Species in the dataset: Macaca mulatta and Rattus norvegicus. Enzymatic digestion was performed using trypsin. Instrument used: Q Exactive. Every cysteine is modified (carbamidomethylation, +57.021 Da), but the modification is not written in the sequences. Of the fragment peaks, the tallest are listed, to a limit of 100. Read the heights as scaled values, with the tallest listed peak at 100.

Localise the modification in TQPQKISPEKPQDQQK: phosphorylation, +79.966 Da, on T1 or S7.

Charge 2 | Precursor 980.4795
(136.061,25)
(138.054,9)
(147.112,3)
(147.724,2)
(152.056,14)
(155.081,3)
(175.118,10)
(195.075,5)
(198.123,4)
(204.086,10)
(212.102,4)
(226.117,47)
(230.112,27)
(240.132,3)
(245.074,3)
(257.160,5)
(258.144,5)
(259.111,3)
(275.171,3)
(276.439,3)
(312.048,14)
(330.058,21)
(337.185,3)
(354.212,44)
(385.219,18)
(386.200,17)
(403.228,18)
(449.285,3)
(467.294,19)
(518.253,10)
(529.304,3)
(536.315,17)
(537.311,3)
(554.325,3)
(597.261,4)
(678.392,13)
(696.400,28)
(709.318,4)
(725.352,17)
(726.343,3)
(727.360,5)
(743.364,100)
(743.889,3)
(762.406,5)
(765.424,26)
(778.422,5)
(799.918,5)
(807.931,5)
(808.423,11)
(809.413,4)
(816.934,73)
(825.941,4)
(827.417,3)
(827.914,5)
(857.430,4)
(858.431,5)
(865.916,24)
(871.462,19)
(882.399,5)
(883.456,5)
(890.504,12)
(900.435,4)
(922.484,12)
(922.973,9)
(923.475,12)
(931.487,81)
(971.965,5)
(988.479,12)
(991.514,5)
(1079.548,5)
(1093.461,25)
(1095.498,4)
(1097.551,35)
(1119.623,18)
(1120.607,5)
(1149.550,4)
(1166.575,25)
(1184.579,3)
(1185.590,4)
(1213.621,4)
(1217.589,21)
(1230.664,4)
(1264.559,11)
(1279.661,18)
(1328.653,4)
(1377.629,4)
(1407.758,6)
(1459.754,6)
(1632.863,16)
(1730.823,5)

Site = S7; peptide = TQPQKIS[Phospho]PEKPQDQQK. Ion(s) b_2 at 230.112, b_6 at 696.400 and y_14²⁺ at 865.916: match for S7, no match for T1.

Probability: 0.99
Fragment ions: {"743.364": "y_6", "931.487": "precursor-H3PO4²⁺", "816.934": "y_14-H3PO4²⁺", "226.117": "int QP", "354.212": "int PQK", "1097.551": "y_9", "696.400": "b_6", "230.112": "b_2", "765.424": "b_7-H3PO4", "1166.575": "y_10-H3PO4", "865.916": "y_14²⁺", "1217.589": "b_10", "467.294": "int PQKI", "871.462": "y_7", "385.219": "y_3-H2O", "1279.661": "y_11-H3PO4", "1119.623": "b_10-H3PO4", "403.228": "y_3", "725.352": "y_6-H2O", "386.200": "y_3-NH3", "1632.863": "y_14-H3PO4", "678.392": "b_6-H2O", "1264.559": "y_10", "518.253": "y_4", "1407.758": "y_12-H3PO4", "1459.754": "b_13-H3PO4", "1730.823": "y_14", "257.160": "y_2-H2O", "258.144": "y_2-NH3", "1079.548": "y_9-H2O", "991.514": "b_9-H3PO4", "858.431": "b_15-H3PO4²⁺", "971.965": "precursor-NH3²⁺", "597.261": "int PQDQQ", "212.102": "b_2-H2O", "1377.629": "y_11", "198.123": "int QP-CO", "275.171": "y_2", "147.112": "y_1", "726.343": "y_6-NH3"}